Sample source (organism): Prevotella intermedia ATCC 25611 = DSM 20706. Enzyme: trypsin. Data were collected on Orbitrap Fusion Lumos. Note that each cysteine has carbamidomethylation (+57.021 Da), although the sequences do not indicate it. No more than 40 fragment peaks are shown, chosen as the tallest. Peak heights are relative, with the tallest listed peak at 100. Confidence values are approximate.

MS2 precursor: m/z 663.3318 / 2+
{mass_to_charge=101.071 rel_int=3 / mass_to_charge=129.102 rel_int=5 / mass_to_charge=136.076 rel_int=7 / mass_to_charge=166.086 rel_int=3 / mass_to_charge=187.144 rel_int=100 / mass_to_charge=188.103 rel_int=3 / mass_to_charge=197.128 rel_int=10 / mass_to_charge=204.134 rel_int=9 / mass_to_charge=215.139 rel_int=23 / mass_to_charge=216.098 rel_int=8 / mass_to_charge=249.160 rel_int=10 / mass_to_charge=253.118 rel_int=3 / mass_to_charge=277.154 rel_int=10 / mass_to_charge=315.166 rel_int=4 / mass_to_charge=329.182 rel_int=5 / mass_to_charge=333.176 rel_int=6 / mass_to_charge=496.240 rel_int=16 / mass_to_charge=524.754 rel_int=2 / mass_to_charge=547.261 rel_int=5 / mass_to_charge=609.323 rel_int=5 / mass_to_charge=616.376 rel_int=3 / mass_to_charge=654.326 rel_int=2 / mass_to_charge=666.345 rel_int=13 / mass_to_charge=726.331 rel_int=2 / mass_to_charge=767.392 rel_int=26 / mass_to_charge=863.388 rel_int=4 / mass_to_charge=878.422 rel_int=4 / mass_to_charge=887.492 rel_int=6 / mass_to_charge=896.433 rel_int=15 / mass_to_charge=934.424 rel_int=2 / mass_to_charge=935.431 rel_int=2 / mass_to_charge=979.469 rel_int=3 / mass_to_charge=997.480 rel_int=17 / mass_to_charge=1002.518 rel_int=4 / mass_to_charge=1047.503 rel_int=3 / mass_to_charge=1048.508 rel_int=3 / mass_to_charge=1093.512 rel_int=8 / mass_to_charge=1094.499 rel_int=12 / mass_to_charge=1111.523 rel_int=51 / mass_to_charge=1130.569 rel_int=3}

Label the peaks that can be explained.
187.14 is a2; 1111.52 is y10; 767.39 is y7; 215.14 is b2; 997.48 is y9; 496.24 is y4; 896.43 is y8; 666.35 is y6; 1094.50 is y10-NH3; 277.15 is int. LY; 197.13 is b2-H2O; 249.16 is int. LY-CO; 204.13 is y2; 216.10 is int. NT; 1093.51 is y10-H2O; 136.08 is imm Y; 333.18 is y3; 547.26 is y10-H2O++; 329.18 is b3; 129.10 is y1-H2O; 609.32 is y5; 315.17 is y3-H2O; 878.42 is y8-H2O; 188.10 is int. NT-CO; 979.47 is y9-H2O; 654.33 is parent-H2O++

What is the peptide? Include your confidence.
TINTETGLYEGK (99%)

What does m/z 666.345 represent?
m/z 666.345 is assigned as y6, that is, the last 6 residues (GLYEGK), charge 1+.

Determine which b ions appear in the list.
b2 and b3.

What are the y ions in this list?
y2, y3, y4, y5, y6, y7, y8, y9 and y10.